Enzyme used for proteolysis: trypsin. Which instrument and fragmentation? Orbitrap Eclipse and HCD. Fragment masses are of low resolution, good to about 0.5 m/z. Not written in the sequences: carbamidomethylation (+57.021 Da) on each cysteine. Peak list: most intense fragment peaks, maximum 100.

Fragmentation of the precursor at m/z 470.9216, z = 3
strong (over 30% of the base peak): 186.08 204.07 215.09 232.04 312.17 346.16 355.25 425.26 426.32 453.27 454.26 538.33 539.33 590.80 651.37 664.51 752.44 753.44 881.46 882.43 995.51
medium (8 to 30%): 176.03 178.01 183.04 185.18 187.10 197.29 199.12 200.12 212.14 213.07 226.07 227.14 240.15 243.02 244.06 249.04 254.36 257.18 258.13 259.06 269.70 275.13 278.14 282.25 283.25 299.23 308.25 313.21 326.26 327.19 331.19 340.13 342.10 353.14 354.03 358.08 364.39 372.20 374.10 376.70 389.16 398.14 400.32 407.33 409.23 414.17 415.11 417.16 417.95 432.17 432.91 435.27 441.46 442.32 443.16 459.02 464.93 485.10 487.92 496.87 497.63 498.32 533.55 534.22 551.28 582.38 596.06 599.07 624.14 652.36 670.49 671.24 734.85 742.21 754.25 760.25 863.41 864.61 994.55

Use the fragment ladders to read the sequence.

The precursor ion (m/z 470.9216, charge 3+) has a neutral mass of 1409.743 Da.

The y-ion series, read from the C-terminus, with a start of 19.018 (water plus a proton):
y2 312.17: +293.15 = a gap (could be H + R, in either order)
y3 425.26: +113.09 = L/I
y4 538.33: +113.07 = L/I
y5 651.37: +113.04 = L/I
y6 752.44: +101.07 = T
y7 881.46: +129.02 = E
y8 994.55: +113.09 = L/I
From the last y ion up to MH+: 416.20 = a gap, left open

The b series goes from the N-terminus, and its starting value is a proton (1.007):
b2 232.04: +231.03 = a gap (could be A + C(+57.02), in either order)
b3 346.16: +114.12 = N
b4 417.16: +71.00 = A
b? 760.25: +343.09 = a gap, left open

From these steps alone: [gap 231.03]NALETLLL[gap 293.15]. L = Leu or Ile.

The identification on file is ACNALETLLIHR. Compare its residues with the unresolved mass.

231.03: AC(+57.02), 231.068 by calculation
293.15: HR, 293.160 by calculation
Calculated mass 1409.745 Da; observed 1409.743 Da.

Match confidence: 99%
Interpreted peaks: 312.17: y2, 425.26: y3, 538.33: y4, 651.37: y5, 752.44: y6, 376.70: y6++, 881.46: y7, 994.55: y8, 533.55: y9++, 590.80: y10++, 670.49: y11++, 232.04: b2, 346.16: b3, 417.16: b4, 760.25: b7, 204.07: a2, 539.33: y4 iso1, 652.36: y5 iso1, 753.44: y6 iso1